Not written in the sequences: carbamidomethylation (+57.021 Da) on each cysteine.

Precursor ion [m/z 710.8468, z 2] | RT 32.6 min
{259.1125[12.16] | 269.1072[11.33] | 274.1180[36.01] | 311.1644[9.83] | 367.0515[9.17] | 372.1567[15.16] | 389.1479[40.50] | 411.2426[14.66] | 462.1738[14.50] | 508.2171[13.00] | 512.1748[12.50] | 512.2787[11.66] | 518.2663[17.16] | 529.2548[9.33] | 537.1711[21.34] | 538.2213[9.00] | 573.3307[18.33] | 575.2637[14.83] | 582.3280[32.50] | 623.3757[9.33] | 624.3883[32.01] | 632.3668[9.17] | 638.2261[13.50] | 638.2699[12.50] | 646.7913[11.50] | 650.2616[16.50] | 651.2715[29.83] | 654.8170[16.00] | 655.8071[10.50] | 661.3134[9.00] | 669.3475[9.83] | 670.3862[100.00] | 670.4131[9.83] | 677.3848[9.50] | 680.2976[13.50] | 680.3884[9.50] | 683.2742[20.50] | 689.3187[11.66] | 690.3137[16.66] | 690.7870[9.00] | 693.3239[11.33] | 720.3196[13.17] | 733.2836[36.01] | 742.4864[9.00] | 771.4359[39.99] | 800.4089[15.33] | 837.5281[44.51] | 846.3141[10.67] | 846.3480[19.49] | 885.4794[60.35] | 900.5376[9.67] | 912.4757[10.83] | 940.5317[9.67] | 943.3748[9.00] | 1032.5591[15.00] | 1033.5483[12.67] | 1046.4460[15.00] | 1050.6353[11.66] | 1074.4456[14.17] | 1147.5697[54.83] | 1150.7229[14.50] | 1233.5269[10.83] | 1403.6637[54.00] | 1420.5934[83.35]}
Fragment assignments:
573.3307  y5
670.3862  y6
771.4359  y7
885.4794  y8
1032.5591  y9
1147.5697  y10
274.1180  b2
389.1479  b3
650.2616  b5
733.2836  b6-H2O
537.1711  internal CDFN
Peptide candidates: {"LCDFNTPAVIDR": "99%"}
Elemental formula: C61H97N17O20S
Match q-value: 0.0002
From protein: precorrin-2 dehydrogenase (CCNA_00024, A0A0H3C2J6)
Neutral mass: 1419.679 Da
Residues the ladder does not order: L1-C2, A8-R12

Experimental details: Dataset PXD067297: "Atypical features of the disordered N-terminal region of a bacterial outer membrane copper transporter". Source organism: Caulobacter vibrioides NA1000. The sample: strain: NA1000; medium: PYE. Proteins were cut into peptides with trypsin. Spectra from timsTOF Pro.